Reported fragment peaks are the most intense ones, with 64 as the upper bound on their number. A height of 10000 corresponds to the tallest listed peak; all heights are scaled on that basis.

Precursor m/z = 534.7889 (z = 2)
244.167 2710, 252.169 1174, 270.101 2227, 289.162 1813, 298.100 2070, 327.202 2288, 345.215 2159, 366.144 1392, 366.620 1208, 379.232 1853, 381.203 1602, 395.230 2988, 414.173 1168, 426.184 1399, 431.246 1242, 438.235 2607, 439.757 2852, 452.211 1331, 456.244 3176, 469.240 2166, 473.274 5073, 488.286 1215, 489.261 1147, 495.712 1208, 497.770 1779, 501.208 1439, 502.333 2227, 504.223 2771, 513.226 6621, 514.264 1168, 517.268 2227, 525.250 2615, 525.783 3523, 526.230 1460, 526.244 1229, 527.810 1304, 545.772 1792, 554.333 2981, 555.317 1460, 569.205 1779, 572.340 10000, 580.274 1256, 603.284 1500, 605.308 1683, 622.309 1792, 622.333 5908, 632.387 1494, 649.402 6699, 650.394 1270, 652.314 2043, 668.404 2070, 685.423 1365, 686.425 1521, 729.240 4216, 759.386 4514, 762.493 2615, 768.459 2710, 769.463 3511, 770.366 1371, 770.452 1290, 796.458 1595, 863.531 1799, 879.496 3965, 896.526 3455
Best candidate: GDQT[Dehydrated]IVQTPK
Assignment confidence: 0.90
Alternatives: none
Modified residues: dehydration on T4
Molecular formula: C46H77N13O16
Theoretical neutral mass: 1067.5611 Da
Share of listed intensity explained: 34%
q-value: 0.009
Measured neutral mass: 1067.563 Da
Ions assigned:
244.167 2710 = y2, 252.169 1174 = none, 270.101 2227 = none, 289.162 1813 = none, 298.100 2070 = none, 327.202 2288 = y3-H2O, 345.215 2159 = y3, 366.144 1392 = b4-H2O, 366.620 1208 = none, 379.232 1853 = none, 381.203 1602 = none, 395.230 2988 = none, 414.173 1168 = none, 426.184 1399 = none, 431.246 1242 = none, 438.235 2607 = none, 439.757 2852 = y8-H2O++, 452.211 1331 = none, 456.244 3176 = y4-NH3, 469.240 2166 = none, 473.274 5073 = y4, 488.286 1215 = none, 489.261 1147 = none, 495.712 1208 = none, 497.770 1779 = y9-NH3++, 501.208 1439 = none, 502.333 2227 = none, 504.223 2771 = none, 513.226 6621 = none, 514.264 1168 = none, 517.268 2227 = none, 525.250 2615 = none, 525.783 3523 = parent-H2O++, 526.230 1460 = none, 526.244 1229 = none, 527.810 1304 = none, 545.772 1792 = none, 554.333 2981 = y5-H2O, 555.317 1460 = y5-NH3, 569.205 1779 = none, 572.340 10000 = y5, 580.274 1256 = none, 603.284 1500 = none, 605.308 1683 = none, 622.309 1792 = none, 622.333 5908 = none, 632.387 1494 = none, 649.402 6699 = none, 650.394 1270 = none, 652.314 2043 = none, 668.404 2070 = y6-NH3, 685.423 1365 = y6, 686.425 1521 = none, 729.240 4216 = none, 759.386 4514 = none, 762.493 2615 = none, 768.459 2710 = y7, 769.463 3511 = none, 770.366 1371 = none, 770.452 1290 = none, 796.458 1595 = none, 863.531 1799 = none, 879.496 3965 = y8-NH3, 896.526 3455 = y8

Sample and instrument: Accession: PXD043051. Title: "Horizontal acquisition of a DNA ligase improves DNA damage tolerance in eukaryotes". Sample organism: Adineta vaga. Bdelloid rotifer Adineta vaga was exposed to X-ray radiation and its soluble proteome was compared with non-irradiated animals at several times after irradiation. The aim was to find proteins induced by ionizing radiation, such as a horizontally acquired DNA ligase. Conditions of this sample: material: whole animal soluble protein extract. Proteins were proteolysed with trypsin. Instrument = timsTOF Pro.